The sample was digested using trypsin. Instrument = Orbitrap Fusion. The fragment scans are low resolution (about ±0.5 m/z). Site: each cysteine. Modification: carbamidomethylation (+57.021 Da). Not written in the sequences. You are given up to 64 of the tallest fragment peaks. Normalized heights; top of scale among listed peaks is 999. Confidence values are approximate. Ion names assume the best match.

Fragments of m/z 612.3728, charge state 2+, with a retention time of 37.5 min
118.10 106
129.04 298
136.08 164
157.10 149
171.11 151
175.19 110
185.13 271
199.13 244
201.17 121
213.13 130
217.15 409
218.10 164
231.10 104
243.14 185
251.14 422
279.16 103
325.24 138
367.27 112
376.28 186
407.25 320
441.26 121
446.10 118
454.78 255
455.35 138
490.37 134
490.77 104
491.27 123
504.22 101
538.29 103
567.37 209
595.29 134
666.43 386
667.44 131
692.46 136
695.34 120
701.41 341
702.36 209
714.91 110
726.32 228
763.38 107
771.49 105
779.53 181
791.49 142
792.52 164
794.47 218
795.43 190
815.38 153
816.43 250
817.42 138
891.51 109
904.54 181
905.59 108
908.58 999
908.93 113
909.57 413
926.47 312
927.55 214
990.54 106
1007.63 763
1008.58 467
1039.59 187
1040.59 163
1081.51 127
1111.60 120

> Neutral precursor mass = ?
1222.731 Da [(m/z − 1.00728) × 2].

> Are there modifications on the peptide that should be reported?
No, none.

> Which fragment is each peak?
{"118.10": "y1 +V", "217.15": "y2 +V", "666.43": "b6", "779.53": "b7 +L", "908.58": "b8 +E", "1007.63": "b9 +V", "199.13": "y2-H2O", "325.24": "b3-NH3", "891.51": "b8-NH3", "990.54": "b9-NH3", "667.44": "b6 13C", "1008.58": "b9 13C"}

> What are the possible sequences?
VNKPNILEVVV [near certain]

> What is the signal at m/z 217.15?
The ion observed at m/z 217.15 is y2. It represents the last 2 residues (VV), charge 1+.

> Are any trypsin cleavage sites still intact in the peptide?
No.